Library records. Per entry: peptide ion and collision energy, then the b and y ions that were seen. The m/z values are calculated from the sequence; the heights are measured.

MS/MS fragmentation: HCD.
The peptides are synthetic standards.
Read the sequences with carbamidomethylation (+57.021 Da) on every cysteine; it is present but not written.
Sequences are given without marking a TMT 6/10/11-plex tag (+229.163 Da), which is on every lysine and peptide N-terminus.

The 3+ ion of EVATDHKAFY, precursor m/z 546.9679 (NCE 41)
182.081=0.040 "y1"
329.150=0.010 "y2"
359.213=0.160 "b1"
441.730=0.170 "b6++"
458.281=0.200 "b2"
529.318=0.200 "b3"
620.359=0.030 "b7++"
630.366=0.100 "b4"
745.393=1.000 "b5"
757.445=0.070 "y4"
882.452=0.020 "b6"
894.503=0.020 "y5"

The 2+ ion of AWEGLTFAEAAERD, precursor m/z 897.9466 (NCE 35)
290.146=0.340 "y2"
301.207=1.000 "b1"
419.188=0.070 "y3"
487.287=0.360 "b2"
490.226=0.080 "y4"
561.263=0.490 "y5"
616.329=0.500 "b3"
673.351=0.300 "b4"
690.305=0.070 "y6"
761.342=0.140 "y7"
786.435=0.380 "b5"
831.428=0.310 "b13++"
887.482=0.410 "b6"
908.411=0.190 "y8"
1009.458=0.240 "y9"
1034.551=0.170 "b7"
1105.588=0.220 "b8"
1122.543=0.070 "y10"
1179.564=0.560 "y11"
1234.631=0.280 "b9"
1305.668=0.090 "b10"
1308.607=0.300 "y12"
1494.686=0.330 "y13"
1505.747=0.060 "b12"

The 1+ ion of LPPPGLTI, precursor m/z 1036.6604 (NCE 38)
233.150=0.040 "y2"
343.254=0.280 "b1"
440.307=0.120 "b2"
500.308=0.200 "y5"
597.361=1.000 "y6"
694.413=0.360 "y7"